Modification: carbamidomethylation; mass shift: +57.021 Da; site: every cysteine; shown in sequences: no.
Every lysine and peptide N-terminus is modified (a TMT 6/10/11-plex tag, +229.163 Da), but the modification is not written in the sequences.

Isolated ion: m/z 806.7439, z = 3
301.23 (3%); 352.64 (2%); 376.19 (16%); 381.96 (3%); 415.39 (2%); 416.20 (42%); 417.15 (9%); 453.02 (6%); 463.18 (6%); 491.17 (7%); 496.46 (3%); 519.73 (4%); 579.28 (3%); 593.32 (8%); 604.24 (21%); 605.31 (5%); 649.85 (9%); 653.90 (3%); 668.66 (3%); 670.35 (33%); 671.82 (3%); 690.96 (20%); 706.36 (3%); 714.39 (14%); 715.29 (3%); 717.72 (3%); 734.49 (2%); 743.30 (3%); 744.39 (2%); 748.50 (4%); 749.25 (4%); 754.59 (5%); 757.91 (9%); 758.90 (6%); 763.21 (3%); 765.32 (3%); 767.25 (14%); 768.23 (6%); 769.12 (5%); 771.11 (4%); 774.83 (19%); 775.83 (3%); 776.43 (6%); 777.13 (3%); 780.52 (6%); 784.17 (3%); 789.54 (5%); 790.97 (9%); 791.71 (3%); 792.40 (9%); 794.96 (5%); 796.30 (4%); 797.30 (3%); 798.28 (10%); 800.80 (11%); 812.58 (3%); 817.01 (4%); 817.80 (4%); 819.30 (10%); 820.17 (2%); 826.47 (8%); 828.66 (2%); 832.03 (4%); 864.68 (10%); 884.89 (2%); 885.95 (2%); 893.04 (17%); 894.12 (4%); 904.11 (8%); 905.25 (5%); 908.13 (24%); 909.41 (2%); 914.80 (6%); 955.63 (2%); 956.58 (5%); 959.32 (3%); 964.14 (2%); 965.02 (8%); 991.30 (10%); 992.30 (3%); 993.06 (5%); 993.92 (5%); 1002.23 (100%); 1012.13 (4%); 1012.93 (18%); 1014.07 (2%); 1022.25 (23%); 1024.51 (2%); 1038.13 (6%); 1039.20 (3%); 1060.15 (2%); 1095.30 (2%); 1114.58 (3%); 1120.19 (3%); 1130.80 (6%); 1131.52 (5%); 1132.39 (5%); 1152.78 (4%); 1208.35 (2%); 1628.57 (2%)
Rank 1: ADPHLCDFLESHYLDK (0.99)
Mods: only the fixed ones; Mass error: +0.3 ppm; Matched intensity: 52%; Backbone bonds with an ion: 12 of 15; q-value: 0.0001; Neutral mass: 2417.210 Da
Assigned peaks: y1+ = 376.19, b2+ = 416.20, b2+ isotope = 417.15, y2+ = 491.17, b8++ = 593.32, y3+ = 604.24, y3+ isotope = 605.31, b9++ = 649.85, y9++ = 690.96, b10++ = 714.39, b11++ = 757.91, b5+ = 763.21, y4+ = 767.25, y4+ isotope = 768.23, precursor-H2O+++ = 800.80, y11-H2O++ = 819.30, b12++ = 826.47, y12++ = 884.89, b13++ = 908.13, y6+ = 991.30, y6+ isotope = 992.30, y14++ = 1002.23, b15-H2O++ = 1012.93, b15++ = 1022.25

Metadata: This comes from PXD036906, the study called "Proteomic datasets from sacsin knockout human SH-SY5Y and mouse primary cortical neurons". Species sampled: Mus musculus. The proteins underwent trypsin digestion. Fragmentation technique: CID. Fragment tolerance: 0.5 m/z.